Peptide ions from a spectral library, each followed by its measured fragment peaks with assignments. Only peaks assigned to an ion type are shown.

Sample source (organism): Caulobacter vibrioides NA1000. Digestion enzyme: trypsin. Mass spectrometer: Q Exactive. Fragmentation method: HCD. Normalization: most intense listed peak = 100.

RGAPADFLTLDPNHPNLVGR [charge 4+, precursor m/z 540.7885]
[175.119, 16] [y1]; [187.144, 14] [int(LT-CO)]; [197.129, 2] [int(LT-H2O)]; [212.103, 7] [int(PN)];
[215.139, 10] [int(LT)]; [226.118, 3] [int(GAP)]; [232.140, 2] [y2]; [284.125, 3] [int(PAD)];
[285.165, 6] [b3]; [328.196, 4] [y6 2+]; [330.164, 3] [int(TLD)]; [331.210, 4] [y3];
[349.161, 9] [int(PNH)]; [396.726, 11] [y7 2+]; [444.295, 4] [y4]; [453.257, 9] [b5];
[453.750, 3] [y8 2+]; [465.248, 2] [b9 2+]; [493.762, 14] [y9-NH3 2+]; [502.274, 55] [y9 2+];
[551.265, 4] [b6-NH3]; [558.338, 3] [y5]; [559.788, 17] [y10 2+]; [568.283, 100] [b6];
[616.332, 16] [y11 2+]; [655.388, 71] [y6]; [666.854, 37] [y12 2+]; [687.357, 3] [a7];
[715.351, 70] [b7]; [723.397, 8] [y13 2+]; [792.444, 12] [y7]; [800.444, 6] [a8];
[828.432, 13] [b8]; [911.463, 3] [b9-H2O]; [1003.545, 10] [y9]
Estimated confidence: 0.99

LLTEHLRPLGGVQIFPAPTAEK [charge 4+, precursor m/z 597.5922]
[169.098, 3] [int(PA)]; [199.181, 2] [a2]; [252.136, 2] [int(APT-H2O)]; [258.146, 2] [y2-H2O];
[270.144, 3] [int(APT)]; [273.151, 3] [y5 2+]; [347.193, 2] [y3]; [357.195, 17] [y7 2+];
[399.190, 2] [int(PTAE)]; [438.236, 2] [int(PAPTA)]; [448.242, 3] [y4]; [527.280, 3] [y5-H2O];
[545.294, 39] [y5]; [567.277, 4] [int(PAPTAE)]; [594.346, 13] [b11 2+]; [616.331, 12] [y6];
[643.881, 26] [b12 2+]; [698.901, 3] [b13-H2O 2+]; [699.406, 5] [b13-NH3 2+]; [707.410, 5] [b6];
[707.911, 100] [b13 2+]; [713.383, 97] [y7]; [764.454, 27] [b14 2+]; [860.457, 7] [y8];
[863.515, 10] [b7]
Estimated confidence: 0.99

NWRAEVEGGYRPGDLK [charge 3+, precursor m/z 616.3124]
[129.102, 26] [y1-H2O]; [130.086, 12] [y1-NH3]; [136.075, 6] [immonium Y]; [147.113, 23] [y1];
[159.092, 2] [immonium W]; [242.185, 4] [y2-H2O]; [260.197, 44] [y2]; [481.755, 4] [y9 2+];
[529.298, 2] [y5]; [610.302, 2] [precursor-H2O 3+]; [610.631, 3] [precursor-NH3 3+]; [657.312, 9] [b5];
[659.816, 6] [b11 2+]; [660.326, 4] [y12 2+]; [728.380, 2] [a6]; [756.382, 7] [b6];
[785.850, 7] [b14-NH3 2+]; [794.367, 100] [b14 2+]; [850.911, 5] [b15 2+]; [858.431, 2] [y15-NH3 2+];
[885.424, 6] [b7]; [962.505, 6] [y9]
Estimated confidence: 0.99